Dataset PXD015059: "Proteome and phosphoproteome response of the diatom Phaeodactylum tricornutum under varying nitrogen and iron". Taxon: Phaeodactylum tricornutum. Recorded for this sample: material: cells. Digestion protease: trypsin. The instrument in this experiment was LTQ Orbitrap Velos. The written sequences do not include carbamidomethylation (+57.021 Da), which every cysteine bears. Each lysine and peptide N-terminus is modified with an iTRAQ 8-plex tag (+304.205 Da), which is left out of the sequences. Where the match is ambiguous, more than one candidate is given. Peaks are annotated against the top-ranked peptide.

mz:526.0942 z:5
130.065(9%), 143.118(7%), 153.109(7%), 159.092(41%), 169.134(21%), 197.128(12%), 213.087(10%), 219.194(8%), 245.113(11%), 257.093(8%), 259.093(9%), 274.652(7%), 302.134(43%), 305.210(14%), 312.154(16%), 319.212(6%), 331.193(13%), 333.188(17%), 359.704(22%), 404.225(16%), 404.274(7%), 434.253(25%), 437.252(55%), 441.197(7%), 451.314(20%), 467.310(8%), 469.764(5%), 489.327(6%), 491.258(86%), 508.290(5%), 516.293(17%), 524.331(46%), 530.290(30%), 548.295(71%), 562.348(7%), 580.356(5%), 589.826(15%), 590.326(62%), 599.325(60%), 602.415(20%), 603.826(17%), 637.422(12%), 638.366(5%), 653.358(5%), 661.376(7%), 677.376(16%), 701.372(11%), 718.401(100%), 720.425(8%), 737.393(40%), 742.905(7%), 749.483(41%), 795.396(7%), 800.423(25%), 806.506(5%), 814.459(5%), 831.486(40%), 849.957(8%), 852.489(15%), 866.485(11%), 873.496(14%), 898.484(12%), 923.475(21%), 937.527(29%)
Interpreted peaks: y3 +GTR (333.19); y4 +A (404.23); y5 +S (491.26); y6 +V (590.33); y7 +F (737.39); y8 +W (923.48); y10^2+ +EK (742.91); y11^2+ +D (800.42); y12^2+ +V (849.96); y13^2+ +P (898.48); y13^3+ (599.33); b1 +E (434.25); b2 +N (548.30); b3 +L (661.38); b4 +G (718.40); b5 +L (831.49); b10^2+ (852.49); b2-H2O (530.29); b4-NH3 (701.37); b5-NH3 (814.46); internal PV-CO (169.13); internal PV (197.13); internal PVD (312.15); internal PVDE (441.20); internal EK (562.35); internal DEK (677.38); internal PVDEK (873.50); Imm-W (159.09); whole tag (305.21)
Proposed sequence: ENLGLPVDEKWFVSAGTR (high)
PTMs: only the fixed ones
Elemental formula: C105[13C]14H188N30[15N]2O34
Monoisotopic mass: 2625.4376 Da
Mass error: -1.1 ppm
Matched intensity: 61%
Bond coverage: 14 of 17
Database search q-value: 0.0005
Source protein: Transketolase (PTTT1_LOCUS46362, A0A8J9SVE5)
Residues: 293-310
Measured neutral mass: 2625.435 Da
Stretches of unproven order: E9-K10, G16-R18